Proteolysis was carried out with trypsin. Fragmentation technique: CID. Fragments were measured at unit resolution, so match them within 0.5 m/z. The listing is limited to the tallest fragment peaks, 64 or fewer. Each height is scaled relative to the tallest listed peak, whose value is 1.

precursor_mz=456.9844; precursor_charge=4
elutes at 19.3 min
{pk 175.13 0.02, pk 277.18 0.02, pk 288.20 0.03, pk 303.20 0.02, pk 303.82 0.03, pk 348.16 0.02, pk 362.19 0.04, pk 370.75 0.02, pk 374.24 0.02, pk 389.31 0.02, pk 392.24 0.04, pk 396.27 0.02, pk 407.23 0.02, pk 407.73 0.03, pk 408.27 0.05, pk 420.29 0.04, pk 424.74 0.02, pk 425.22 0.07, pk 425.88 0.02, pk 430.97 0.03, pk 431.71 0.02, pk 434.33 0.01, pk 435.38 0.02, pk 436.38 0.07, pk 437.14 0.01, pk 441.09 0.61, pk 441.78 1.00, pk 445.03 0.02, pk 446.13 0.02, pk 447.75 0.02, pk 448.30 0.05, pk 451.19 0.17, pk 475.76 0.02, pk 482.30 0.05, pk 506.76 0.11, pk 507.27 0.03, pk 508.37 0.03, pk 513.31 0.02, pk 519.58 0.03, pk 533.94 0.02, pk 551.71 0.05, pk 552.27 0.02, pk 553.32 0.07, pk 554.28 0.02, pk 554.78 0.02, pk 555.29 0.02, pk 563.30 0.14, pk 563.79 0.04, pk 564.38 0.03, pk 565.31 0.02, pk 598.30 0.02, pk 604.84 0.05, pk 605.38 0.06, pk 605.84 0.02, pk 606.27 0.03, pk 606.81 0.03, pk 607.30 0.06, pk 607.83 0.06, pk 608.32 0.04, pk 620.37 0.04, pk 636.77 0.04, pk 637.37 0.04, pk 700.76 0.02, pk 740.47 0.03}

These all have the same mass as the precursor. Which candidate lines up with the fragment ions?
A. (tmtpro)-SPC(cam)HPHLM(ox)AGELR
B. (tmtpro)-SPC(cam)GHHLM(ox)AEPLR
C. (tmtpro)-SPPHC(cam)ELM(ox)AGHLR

C; (tmtpro)-SPPHC(cam)ELM(ox)AGHLR. Matching b and y ions: 7 for A, 7 for B and 18 for C.

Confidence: 99%
Assignments:
563.30	b7++
506.76	b6++
425.22	y3+
553.32	y5+
482.30	y4+
392.24	b1+
288.20	y2+
554.28	y5+ iso1
175.13	y1+